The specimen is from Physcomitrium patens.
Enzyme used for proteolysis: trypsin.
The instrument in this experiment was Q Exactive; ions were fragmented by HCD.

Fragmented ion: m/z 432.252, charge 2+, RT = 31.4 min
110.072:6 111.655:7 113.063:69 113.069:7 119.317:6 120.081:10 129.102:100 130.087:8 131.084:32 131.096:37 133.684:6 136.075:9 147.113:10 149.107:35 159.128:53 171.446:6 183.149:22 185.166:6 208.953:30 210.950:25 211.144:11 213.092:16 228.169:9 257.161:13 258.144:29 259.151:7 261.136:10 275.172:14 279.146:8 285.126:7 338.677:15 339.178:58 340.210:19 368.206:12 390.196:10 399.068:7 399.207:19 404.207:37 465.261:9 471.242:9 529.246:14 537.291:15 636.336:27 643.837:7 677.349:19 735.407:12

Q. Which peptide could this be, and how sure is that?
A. KVVFDQK
Confidence: confident, 98%
Close rivals: none close

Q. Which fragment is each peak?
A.
y(1)-H2O	129.102
y(2)-NH3	258.144
y(5)	636.336
y(2)	275.172
y(2)-H2O	257.161
y(6)	735.407
y(6)^2	368.206
b(2)-NH3	211.144
imm. F	120.081
y(3)	390.196
y(1)	147.113
b(2)	228.169
y(1)-NH3	130.087

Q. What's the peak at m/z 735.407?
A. What appears at m/z 735.407 is y(6), namely the last 6 residues (VVFDQK), charge 1+.

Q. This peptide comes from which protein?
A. BTB domain-containing protein (LOC112290268, A0A2K1L7S7), residues 128 to 134.

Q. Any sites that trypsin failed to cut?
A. Missed cleavage count: 1; located after K1.